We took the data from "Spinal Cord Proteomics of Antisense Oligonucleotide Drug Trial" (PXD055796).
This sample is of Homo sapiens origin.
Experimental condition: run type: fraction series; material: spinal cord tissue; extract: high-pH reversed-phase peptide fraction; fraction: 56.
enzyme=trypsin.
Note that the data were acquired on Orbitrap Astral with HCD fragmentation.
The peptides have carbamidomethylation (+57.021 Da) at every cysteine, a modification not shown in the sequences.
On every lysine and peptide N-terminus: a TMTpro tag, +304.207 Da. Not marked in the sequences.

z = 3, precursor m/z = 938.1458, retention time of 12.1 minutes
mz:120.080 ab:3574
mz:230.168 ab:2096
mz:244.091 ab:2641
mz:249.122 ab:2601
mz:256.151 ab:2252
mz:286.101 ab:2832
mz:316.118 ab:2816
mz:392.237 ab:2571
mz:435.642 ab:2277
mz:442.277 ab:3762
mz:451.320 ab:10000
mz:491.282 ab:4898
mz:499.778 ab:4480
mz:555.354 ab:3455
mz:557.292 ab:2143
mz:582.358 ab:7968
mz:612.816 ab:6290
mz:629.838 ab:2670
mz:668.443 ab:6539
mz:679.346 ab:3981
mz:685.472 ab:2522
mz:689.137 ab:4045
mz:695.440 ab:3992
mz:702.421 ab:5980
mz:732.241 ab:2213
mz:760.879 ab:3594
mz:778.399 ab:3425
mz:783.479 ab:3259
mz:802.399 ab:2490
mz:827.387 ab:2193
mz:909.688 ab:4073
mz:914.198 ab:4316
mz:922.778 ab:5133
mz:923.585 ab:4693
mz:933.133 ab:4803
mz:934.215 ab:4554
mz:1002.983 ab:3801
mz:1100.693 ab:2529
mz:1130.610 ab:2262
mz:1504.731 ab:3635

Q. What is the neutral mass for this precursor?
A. The calculation (m/z − 1.00728) × 3 returns 2811.416 Da.

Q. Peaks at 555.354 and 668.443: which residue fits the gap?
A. It works out to 113.089, which fits leucine or isoleucine (L/I) (residue mass 113.084).

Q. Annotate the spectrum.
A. 451.320 y1, 582.358 y2, 668.443 b3, 612.816 b8-NH3²⁺, 499.778 b6²⁺, 695.440 y3, 442.277 b1, 120.080 immonium F, 555.354 b2, 783.479 b4, 392.237 b4²⁺, 557.292 b7²⁺

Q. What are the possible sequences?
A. HLLDQSDQDFQEELDLMK
Conf.: 99%

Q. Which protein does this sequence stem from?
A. Ras GTPase-activating-like protein IQGAP1 (IQGAP1, P46940), residues 874 to 891.